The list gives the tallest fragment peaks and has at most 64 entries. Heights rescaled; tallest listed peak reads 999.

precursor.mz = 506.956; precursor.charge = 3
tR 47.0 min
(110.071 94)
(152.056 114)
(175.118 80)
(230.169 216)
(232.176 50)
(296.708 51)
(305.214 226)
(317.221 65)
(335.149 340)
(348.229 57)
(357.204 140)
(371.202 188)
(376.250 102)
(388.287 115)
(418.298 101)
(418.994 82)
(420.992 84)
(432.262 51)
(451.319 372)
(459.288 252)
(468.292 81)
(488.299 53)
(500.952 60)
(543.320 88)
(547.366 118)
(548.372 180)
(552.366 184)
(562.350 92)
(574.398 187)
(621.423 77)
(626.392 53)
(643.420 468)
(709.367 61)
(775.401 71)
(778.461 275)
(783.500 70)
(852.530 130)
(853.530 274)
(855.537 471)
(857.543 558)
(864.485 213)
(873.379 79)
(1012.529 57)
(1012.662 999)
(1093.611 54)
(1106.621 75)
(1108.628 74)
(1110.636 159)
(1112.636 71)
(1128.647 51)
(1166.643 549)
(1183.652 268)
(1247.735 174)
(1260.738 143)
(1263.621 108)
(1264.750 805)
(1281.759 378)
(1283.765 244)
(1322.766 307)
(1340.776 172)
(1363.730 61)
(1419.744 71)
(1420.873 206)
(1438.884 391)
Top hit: (+304.21)-IRS(+79.97)PETK(+304.21) - low; (+304.21)-LRS(+79.97)PETK(+304.21) - low
The sequence fits with Ile and with Leu.
Neutral mass: 1517.846 Da
Explained peaks (first sequence):
305.214	intact tag
371.202	b3++
418.298	b1
451.319	y1
500.952	precursor-H2O+++
552.366	y2
574.398	b2
643.420	b3-H3PO4
778.461	y4

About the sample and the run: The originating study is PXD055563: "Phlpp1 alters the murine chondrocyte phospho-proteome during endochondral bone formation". Sample from Mus musculus. Sample details: material: chondrocytes; extract: phosphopeptide enriched (Fe-NTA); fraction: 01. Protease for the digest: trypsin. Mass spectrometer: Orbitrap Fusion Lumos.